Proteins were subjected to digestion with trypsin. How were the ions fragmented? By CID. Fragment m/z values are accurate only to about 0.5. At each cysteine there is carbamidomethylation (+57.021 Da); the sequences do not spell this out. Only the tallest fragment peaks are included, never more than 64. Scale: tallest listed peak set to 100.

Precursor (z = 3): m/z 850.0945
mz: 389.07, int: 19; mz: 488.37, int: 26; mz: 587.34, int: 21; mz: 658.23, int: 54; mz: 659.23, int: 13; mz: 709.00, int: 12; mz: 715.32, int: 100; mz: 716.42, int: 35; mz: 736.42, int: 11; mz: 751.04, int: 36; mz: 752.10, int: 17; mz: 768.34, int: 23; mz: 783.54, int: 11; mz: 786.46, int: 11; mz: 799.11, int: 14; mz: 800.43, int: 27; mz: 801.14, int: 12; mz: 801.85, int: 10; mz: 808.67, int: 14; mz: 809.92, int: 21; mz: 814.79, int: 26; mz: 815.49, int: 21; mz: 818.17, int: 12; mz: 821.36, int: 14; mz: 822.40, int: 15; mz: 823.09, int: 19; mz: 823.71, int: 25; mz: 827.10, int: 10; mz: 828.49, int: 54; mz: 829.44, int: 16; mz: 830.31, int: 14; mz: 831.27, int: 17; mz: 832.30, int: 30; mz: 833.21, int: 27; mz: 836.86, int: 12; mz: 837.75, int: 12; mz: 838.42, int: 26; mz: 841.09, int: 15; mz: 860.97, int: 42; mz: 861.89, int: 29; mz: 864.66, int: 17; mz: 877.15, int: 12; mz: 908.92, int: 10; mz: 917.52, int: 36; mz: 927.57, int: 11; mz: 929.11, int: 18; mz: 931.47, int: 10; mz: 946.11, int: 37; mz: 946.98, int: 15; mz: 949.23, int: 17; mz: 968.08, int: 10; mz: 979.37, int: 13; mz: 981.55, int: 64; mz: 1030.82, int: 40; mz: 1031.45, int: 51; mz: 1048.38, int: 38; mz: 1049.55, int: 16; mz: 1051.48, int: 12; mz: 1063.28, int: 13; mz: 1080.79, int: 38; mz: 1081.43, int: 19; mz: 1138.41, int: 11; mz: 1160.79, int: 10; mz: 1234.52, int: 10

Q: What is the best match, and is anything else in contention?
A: {"ITDDFTGAGAVGEVCQVIGAVVDVR": "very high"}

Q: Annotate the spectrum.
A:
- 715.32: y7
- 981.55: b20(2+)
- 658.23: y6 or y12(2+)
- 828.49: y8
- 1031.45: b21(2+)
- 860.97: b17(2+)
- 1080.79: b22(2+)
- 1048.38: b11
- 946.11: b19(2+)
- 751.04: y14(2+)
- 917.52: b18(2+)
- 716.42: y7 isotope
- 800.43: y15(2+)
- 488.37: y4
- 587.34: y5
- 389.07: y3
- 864.66: y17(2+)
- 949.23: b10
- 1049.55: b11 isotope
- 829.44: y8 isotope
- 821.36: b8
- 927.57: y9
- 1234.52: b13

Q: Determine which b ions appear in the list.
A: b8, b10, b11, b13, b17, b18, b19, b20, b21 and b22.

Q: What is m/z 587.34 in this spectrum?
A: It is y5 at m/z 587.34: the last 5 residues (VVDVR), charge 1+.